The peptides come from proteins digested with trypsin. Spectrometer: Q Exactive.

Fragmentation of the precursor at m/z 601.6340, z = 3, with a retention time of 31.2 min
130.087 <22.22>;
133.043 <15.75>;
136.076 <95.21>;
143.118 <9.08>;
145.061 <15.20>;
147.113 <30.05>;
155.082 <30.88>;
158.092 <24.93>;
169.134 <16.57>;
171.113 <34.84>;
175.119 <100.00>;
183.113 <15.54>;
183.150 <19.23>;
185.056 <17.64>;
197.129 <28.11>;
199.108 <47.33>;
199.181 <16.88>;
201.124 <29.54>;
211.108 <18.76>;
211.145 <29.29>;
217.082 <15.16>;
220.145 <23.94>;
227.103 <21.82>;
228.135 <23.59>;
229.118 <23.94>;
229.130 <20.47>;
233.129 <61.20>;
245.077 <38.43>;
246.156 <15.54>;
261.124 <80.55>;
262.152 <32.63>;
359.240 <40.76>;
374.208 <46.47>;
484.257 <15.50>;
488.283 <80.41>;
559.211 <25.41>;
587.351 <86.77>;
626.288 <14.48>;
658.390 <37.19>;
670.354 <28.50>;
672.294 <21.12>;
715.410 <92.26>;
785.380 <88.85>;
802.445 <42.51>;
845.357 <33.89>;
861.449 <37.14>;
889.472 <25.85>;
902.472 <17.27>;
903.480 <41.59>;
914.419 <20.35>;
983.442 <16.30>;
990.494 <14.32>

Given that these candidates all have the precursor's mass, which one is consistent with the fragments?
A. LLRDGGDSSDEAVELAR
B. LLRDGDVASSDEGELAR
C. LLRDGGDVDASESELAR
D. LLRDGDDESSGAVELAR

(D)
The number of matched b and y ions is 7 for A, 5 for B, 4 for C and 12 for D.

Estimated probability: 0.99
Fragment annotation: 143.118 = AV-28 internal, 145.061 = SG internal, 158.092 = y1-17, 171.113 = AV internal, 175.119 = y1, 199.181 = a2, 201.124 = VE-28 internal, 211.108 = VE-18 internal, 217.082 = ES internal, 228.135 = GAV internal, 229.118 = VE internal, 229.130 = y2-17, 245.077 = DE internal, 246.156 = y2, 359.240 = y3, 488.283 = y4, 587.351 = y5, 658.390 = y6, 670.354 = b6, 715.410 = y7, 785.380 = b7, 802.445 = y8, 889.472 = y9, 914.419 = b8, 983.442 = b9-18